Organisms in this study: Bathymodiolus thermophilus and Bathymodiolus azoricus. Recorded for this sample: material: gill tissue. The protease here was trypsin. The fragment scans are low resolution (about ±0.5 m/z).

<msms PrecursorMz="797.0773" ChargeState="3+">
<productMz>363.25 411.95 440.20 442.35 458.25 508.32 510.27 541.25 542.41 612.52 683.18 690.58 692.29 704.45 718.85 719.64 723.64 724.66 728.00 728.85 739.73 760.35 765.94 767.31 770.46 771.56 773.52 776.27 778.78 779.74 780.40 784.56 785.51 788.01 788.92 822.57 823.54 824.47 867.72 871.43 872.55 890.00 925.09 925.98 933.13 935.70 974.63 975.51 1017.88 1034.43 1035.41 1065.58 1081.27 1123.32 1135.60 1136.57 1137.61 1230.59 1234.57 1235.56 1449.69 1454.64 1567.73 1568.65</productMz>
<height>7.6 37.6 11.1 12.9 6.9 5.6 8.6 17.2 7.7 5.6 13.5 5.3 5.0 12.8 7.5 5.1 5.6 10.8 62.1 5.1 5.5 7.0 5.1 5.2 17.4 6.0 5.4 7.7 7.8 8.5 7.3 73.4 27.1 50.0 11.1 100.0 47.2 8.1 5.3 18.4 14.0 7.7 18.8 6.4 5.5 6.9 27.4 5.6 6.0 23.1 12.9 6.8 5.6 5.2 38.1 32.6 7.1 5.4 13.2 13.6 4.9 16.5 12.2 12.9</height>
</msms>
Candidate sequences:
* TGGYEVGNQGEGSFAIPLAVPVAR, probability 90%
PTMs: none; Elemental formula: C106H165N29O34; Monoisotopic mass: 2388.2074 Da; Mass error: +1.1 ppm; Intensity explained: 53%; Order not fixed by the main ion series: T1-E5, V6-F14, L18-A19, P21-R24
Peak assignments:
442.35,y4
541.25,y5
363.25,y7^2+
822.57,y8
411.95,y8^2+
935.70,y9
508.32,b5
692.29,b14^2+
1454.64,b15
728.00,b15^2+
1567.73,b16
784.56,b16^2+
925.09,b19^2+
974.63,b20^2+
760.35,b8-H2O
718.85,b15-H2O^2+
1135.60,y23-H2O^2+ or y11-H2O
542.41,y5 iso1
823.54,y8 iso1
1568.65,b16 iso1